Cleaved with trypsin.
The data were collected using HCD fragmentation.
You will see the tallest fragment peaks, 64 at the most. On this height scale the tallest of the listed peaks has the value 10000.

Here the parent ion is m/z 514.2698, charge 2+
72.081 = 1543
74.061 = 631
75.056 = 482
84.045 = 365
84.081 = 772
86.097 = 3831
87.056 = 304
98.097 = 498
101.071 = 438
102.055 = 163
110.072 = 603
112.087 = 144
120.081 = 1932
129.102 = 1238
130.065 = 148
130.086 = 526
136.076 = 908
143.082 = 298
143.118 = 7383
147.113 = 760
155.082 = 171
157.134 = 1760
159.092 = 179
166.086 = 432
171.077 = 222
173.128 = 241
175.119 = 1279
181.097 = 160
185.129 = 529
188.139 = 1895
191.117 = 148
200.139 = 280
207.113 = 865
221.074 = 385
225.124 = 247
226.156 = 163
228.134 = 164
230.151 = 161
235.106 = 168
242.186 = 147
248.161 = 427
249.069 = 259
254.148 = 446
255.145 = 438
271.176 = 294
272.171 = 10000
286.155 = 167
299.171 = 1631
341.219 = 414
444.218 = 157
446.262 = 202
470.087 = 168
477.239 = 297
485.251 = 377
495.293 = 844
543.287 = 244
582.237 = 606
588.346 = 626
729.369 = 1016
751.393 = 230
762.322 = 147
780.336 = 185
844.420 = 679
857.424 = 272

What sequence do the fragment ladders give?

For the precursor at m/z 514.2698 in charge state 2+, the neutral mass is 1026.525 Da.

y ladder from the C-terminus, baseline water + proton = 19.018:
y1 175.119: +156.101 = R
y2 272.171: +97.052 = P
y4 444.218: +172.047 = tentatively D + G, order unknown
y5 543.287: +99.069 = V
y6 729.369: +186.082 = W
y7 857.424: +128.055 = Q
From the last y ion to the whole peptide (MH+): 170.11 = L/I with the terminal +57.02

The b ladder begins at 1.007 (a proton) and is read from the N-terminus:
b? 299.171: +298.164 = a stretch that the mass alone does not identify
b? 485.251: +186.080 = W

Putting the steps together: [Carbamidomethyl]-LQWV{172.047}PR. This is not a full sequence. L = Leu or Ile.

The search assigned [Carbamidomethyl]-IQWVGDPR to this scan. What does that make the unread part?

172.047: GD, 172.048 by calculation
Whole peptide: calculated 1026.525 Da, measured 1026.525.

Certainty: probable
Peak assignments: imm V 72.081; imm Q-NH3 84.045; imm L/I 86.097; imm Q 101.071; imm R-NH3 112.087; a1 143.118; imm W 159.092; y1 175.119; y2-NH3 255.145; a2 271.176; y2 272.171; WV internal 286.155; b2 299.171; y4 444.218; b3 485.251; y5 543.287; y6 729.369; y7 857.424